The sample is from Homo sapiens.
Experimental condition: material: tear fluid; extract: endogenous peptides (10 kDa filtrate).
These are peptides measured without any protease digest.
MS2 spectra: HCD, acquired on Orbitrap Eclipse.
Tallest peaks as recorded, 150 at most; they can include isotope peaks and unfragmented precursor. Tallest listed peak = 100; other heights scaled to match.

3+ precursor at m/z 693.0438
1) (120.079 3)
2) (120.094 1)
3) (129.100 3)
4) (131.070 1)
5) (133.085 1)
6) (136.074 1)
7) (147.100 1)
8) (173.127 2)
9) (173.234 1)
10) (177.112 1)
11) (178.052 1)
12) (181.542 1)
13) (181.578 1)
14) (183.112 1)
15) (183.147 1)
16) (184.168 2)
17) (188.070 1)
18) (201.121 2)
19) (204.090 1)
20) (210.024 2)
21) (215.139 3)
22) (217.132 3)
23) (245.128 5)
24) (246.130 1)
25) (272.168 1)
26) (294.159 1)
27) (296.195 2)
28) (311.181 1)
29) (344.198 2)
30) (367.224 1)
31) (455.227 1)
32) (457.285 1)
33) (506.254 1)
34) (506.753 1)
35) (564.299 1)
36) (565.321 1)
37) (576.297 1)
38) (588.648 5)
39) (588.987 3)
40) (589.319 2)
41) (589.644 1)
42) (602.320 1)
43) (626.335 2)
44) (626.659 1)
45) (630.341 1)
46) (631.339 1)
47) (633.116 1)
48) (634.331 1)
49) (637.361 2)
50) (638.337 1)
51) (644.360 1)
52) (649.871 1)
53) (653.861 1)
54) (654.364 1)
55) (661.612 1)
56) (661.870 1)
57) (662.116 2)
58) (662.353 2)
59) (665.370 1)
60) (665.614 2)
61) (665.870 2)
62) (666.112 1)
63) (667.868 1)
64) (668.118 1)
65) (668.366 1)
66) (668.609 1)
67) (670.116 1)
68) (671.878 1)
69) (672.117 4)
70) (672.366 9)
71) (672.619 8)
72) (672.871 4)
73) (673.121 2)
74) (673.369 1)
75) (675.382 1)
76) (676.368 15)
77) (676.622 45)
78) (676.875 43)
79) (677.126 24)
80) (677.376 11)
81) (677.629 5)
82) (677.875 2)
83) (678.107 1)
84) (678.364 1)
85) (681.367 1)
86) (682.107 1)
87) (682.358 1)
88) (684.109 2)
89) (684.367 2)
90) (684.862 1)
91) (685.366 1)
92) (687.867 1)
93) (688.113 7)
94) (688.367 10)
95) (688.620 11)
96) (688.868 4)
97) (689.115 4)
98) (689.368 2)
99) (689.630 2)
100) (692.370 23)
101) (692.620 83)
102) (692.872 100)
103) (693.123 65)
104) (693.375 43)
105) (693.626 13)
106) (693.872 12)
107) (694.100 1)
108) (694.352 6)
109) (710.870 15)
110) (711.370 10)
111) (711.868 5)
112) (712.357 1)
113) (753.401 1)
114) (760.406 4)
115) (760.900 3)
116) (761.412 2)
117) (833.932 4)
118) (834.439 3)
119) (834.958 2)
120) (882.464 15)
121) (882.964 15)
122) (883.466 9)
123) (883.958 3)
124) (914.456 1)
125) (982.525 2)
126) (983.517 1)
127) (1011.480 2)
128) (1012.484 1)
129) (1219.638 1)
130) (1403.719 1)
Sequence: LSLPFVPGRVPPSSFSRFS - 99%
Modifications: none; Molecular formula: C98H149N25O25; Calculated monoisotopic mass: 2076.1156 Da; Precursor mass error: -2.9 ppm; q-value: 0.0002; From protein: Opiorphin prepropeptide (OPRPN, Q99935); Observed mass: 2076.110 Da
Peak labels:
y9 1011.480
y9 2+ 506.254
y12 2+ 662.353
y13 2+ 710.870
y14 2+ 760.406
y15 2+ 833.932
y16 2+ 882.464
y16 3+ 588.648
y18 2+ 982.525
b2 201.121
b16 2+ 834.958
y13-NH3 1403.719
b2-H2O 183.112
b3-H2O 296.195
b13-NH3 2+ 665.870
a2 173.127
immonium F 120.079
y9 2+ 13C 506.753
y16 3+ 13C 588.987
y16 3+ 13C2 589.319
y13 2+ 13C 711.370
y13 2+ 13C2 711.868
y15 2+ 13C 834.439
y16 2+ 13C 882.964
y16 2+ 13C2 883.466
y9 13C 1012.484